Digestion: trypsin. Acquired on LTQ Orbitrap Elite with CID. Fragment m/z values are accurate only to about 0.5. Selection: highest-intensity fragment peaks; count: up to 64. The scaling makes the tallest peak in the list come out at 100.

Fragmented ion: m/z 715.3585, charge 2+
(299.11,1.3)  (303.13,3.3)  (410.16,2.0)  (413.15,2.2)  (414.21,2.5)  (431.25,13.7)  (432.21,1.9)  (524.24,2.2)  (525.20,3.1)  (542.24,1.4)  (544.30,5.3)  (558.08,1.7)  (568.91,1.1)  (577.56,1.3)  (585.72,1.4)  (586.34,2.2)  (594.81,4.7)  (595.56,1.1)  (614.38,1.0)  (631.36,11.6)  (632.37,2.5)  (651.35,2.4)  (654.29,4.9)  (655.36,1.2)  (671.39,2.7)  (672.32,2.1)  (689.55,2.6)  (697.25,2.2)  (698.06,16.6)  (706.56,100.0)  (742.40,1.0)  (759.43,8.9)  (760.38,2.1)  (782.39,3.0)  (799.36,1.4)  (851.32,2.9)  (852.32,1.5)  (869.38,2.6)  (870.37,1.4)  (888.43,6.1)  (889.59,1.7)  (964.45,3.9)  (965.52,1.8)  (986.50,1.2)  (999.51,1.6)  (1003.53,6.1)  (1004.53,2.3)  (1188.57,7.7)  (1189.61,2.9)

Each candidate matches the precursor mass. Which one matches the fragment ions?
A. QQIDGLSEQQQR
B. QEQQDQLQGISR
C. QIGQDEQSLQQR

Chosen: C (QIGQDEQSLQQR). Matched b and y ion counts: 8 for A, 4 for B and 15 for C.

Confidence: near certain
Peak assignments:
y2: 303.13
b4-NH3: 410.16
y3-H2O: 413.15
y3-NH3: 414.21
y3: 431.25
y3 iso1: 432.21
b5-H2O: 524.24
b5-NH3: 525.20
y4: 544.30
y10++: 594.81
y5: 631.36
y5 iso1: 632.37
y11++: 651.35
b6-NH3: 654.29
b6-NH3 iso1: 655.36
b6: 671.39
precursor-H2O++: 706.56
y6: 759.43
y6 iso1: 760.38
b7-NH3: 782.39
b7: 799.36
b8-NH3: 869.38
y7: 888.43
y7 iso1: 889.59
b9: 999.51
y8: 1003.53
y8 iso1: 1004.53
y10: 1188.57
y10 iso1: 1189.61